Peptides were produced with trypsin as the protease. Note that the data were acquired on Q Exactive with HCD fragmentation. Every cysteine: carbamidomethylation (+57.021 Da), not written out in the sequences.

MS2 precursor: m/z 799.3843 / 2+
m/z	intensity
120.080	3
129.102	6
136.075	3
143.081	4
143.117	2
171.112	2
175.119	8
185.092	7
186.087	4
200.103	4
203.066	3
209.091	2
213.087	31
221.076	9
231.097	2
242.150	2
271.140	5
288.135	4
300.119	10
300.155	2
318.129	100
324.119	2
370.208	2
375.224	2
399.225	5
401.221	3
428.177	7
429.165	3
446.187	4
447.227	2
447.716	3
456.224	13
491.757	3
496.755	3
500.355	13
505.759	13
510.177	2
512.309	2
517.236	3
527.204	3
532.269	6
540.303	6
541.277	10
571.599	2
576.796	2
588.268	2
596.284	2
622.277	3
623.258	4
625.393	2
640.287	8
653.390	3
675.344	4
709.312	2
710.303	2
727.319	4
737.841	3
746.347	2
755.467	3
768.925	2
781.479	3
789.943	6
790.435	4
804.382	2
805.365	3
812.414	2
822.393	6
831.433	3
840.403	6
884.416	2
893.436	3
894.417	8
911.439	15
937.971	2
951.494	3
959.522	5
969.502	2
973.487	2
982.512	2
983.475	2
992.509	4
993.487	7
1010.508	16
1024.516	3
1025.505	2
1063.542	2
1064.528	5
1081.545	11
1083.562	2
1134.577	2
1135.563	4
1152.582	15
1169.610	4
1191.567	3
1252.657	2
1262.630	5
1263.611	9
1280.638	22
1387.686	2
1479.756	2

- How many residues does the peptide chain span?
  15 residues.

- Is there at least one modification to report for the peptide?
  None.

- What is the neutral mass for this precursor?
  The expression (m/z − 1.00728) × 2 evaluates to 1596.754 Da.

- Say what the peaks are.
  143.081: AA internal, 143.117: AV-CO internal, 171.112: AV internal, 200.103: AQ internal, 203.066: y2-H2O, 213.087: b2-NH3, 221.076: y2, 242.150: AVA internal, 271.140: AAQ internal, 300.119: y3-H2O, 318.129: y3, 370.208: VAAQ internal, 428.177: y4-H2O, 429.165: y4-NH3, 446.187: y4, 456.224: b8(2+), 496.755: b9-H2O(2+), 505.759: b9(2+), 510.177: b4-NH3, 527.204: b4, 532.269: b10-H2O(2+), 541.277: b10(2+), 576.796: b11(2+), 588.268: y6, 622.277: b5-H2O, 623.258: b5-NH3, 640.287: b5, 709.312: b6-H2O, 727.319: b6, 822.393: b7-H2O, 840.403: b7, 893.436: b8-H2O, 894.417: b8-NH3, 911.439: b8, 982.512: a9, 993.487: b9-NH3, 1010.508: b9, 1063.542: b10-H2O, 1064.528: b10-NH3, 1081.545: b10, 1134.577: b11-H2O, 1135.563: b11-NH3, 1152.582: b11, 1262.630: b12-H2O, 1263.611: b12-NH3, 1280.638: b12

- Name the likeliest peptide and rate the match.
  QTCHISIAVAAQPDS 0.99

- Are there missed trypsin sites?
  None.

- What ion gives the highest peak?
  m/z 318.129 corresponds to y3, i.e. the last 3 residues (PDS), charge 1+.